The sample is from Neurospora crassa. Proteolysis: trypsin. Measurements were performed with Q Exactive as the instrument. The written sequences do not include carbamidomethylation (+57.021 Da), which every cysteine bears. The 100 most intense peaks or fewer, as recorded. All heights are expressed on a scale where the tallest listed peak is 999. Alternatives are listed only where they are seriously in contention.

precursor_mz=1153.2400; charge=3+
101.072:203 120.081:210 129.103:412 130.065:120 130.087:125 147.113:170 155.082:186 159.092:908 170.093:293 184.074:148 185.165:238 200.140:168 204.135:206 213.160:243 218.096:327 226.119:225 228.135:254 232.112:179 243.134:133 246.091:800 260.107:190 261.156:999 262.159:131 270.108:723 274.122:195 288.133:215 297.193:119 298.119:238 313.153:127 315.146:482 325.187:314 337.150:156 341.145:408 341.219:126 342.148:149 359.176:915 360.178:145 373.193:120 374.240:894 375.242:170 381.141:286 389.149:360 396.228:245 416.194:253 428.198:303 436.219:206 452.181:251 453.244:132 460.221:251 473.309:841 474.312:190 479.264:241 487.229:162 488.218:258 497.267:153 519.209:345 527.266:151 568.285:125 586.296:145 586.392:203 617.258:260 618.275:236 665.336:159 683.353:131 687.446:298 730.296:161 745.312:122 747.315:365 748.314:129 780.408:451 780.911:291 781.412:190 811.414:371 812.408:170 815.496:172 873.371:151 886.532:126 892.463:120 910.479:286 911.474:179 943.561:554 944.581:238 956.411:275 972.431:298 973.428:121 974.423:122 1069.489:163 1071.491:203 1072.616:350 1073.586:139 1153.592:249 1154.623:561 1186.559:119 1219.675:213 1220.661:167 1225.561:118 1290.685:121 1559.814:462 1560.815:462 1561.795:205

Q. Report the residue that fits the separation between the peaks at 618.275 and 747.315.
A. The residue matching the gap of 129.040 is glutamate (E), residue mass 129.043.

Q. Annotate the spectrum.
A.
147.113 → y1 +K
204.135 → y2 +G
261.156 → y3 +G
374.240 → y4 +L
473.309 → y5 +V
586.392 → y6 +I
687.446 → y7 +T
815.496 → y8 +Q
886.532 → y9 +A
943.561 → y10 +G
1072.616 → y11 +E
1219.675 → y12 +F
1559.814 → y16
780.408 → y16^2
246.091 → b2 +NM
359.176 → b3 +L
519.209 → b4 +C
618.275 → b5 +V
747.315 → b6 +E
972.431 → b9 +PGA
1071.491 → b10 +V
129.103 → y1-H2O
130.087 → y1-NH3
892.463 → y18-H2O^2
730.296 → b6-NH3
1225.561 → b12-H2O
218.096 → a2
155.082 → internal-PG
185.165 → internal-VL-CO
200.140 → internal-QV-CO
213.160 → internal-VL
226.119 → internal-PGA
228.135 → internal-QV
232.112 → internal-CV-CO
243.134 → internal-LE
260.107 → internal-CV
270.108 → internal-PGD
274.122 → internal-LC
288.133 → internal-TW
315.146 → internal-WQ
325.187 → internal-PGAV
341.145 → internal-PGDA
341.219 → internal-QVL
373.193 → internal-LCV
389.149 → internal-CVE
396.228 → internal-PGAVA
416.194 → internal-TWQ
487.229 → internal-ATWQ
488.218 → internal-PGDAF
617.258 → internal-PGDAFE
101.072 → imm Q
120.081 → imm F
159.092 → imm W
262.159 → y3 M+1
342.148 → internal-PGDA M+1
360.178 → b3 M+1
375.242 → y4 M+1
474.312 → y5 M+1
748.314 → b6 M+1
780.911 → y16^2 M+1
781.412 → y16^2 M+2
973.428 → b9 M+1
974.423 → b9 M+2
1560.815 → y16 M+1

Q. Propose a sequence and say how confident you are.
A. {"NMLCVEPGAVATWQVLEPGDAFEGAQTIVLGGK": "99%"}

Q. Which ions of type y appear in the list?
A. y1, y2, y3, y4, y5, y6, y7, y8, y9, y10, y11, y12 and y16.

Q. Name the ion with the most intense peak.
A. mz=261.156; ion=y3; description=the last 3 residues (GGK), charge 1+